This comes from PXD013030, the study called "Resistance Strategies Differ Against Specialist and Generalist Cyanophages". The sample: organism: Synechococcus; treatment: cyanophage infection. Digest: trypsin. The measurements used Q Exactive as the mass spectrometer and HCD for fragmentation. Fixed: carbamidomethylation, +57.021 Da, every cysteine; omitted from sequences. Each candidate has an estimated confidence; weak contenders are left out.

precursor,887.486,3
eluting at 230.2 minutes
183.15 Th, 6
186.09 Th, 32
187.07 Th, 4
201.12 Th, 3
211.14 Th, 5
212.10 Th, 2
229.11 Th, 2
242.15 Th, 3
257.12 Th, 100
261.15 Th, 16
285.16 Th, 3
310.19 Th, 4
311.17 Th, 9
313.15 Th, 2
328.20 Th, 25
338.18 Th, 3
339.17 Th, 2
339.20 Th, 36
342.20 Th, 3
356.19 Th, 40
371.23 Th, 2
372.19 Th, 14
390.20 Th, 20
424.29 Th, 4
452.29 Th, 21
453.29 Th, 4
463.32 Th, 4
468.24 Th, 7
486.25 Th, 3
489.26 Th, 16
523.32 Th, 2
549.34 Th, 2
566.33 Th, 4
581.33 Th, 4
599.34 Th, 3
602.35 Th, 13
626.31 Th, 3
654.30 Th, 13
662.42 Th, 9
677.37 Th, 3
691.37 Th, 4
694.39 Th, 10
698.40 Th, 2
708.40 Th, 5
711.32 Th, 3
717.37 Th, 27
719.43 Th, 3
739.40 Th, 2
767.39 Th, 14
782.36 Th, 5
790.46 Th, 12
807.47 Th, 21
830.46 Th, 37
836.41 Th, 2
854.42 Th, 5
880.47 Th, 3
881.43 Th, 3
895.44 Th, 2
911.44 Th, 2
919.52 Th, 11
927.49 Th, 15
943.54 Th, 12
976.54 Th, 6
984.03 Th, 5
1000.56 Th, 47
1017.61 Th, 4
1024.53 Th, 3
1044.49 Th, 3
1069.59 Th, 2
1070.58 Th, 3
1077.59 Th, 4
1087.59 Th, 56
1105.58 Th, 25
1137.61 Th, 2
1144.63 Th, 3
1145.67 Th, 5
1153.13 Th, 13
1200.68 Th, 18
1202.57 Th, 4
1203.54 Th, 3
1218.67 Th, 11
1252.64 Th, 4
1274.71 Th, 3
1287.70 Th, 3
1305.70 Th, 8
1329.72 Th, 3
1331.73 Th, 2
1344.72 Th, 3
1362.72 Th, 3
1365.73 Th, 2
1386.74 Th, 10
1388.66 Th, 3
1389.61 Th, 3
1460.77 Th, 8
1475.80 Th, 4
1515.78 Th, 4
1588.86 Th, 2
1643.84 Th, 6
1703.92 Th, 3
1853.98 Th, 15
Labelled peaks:
mz,ion
261.15,y2+ +NK
390.20,y3+ +E
489.26,y4+ +V
602.35,y5+ +L
717.37,y6+ +D
830.46,y7+ +I
943.54,y8+ +I
1000.56,y9+ +G
1087.59,y10+ +S
1200.68,y11+ +L
1329.72,y12+ +E
1386.74,y13+ +G
1515.78,y14+ +E
1643.84,y16+ +GA
1853.98,y18+ +PI
927.49,y18++
984.03,y19++ +L
1153.13,y22++ +PIQ
186.09,b2+ +AN
257.12,b3+ +A
356.19,b4+ +V
566.33,b6+ +PI
694.39,b7+ +Q
807.47,b8+ +L
1017.61,b10+ +PI
1274.71,b13+ +GAE
1331.73,b14+ +G
1460.77,b15+ +E
372.19,y3-H2O+
1069.59,y10-H2O+
1144.63,y22-NH3++
338.18,b4-H2O+
339.17,b4-NH3+
677.37,b7-NH3+
328.20,a4+
183.15,int PI-CO
187.07,int EG
201.12,int LS
211.14,int PI
242.15,int IQ
285.16,int NAV
339.20,int PIQ
342.20,int IID
371.23,int LSGI
452.29,int PIQL
468.24,int PIGAE
549.34,int PIQLP
662.42,int PIQLPI
Putative peptide: ANAVPIQLPIGAEGELSGIIDLVENK
Estimated confidence: confident
PTMs: none; Elemental formula: C118H198N30O39; Calculated mass: 2659.4432 Da; Intensity explained: 74%; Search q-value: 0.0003; Observed mass: 2659.436 Da; Order taken from the database: A1-N2, P5-I6, P9-I10, G11-A12, N25-K26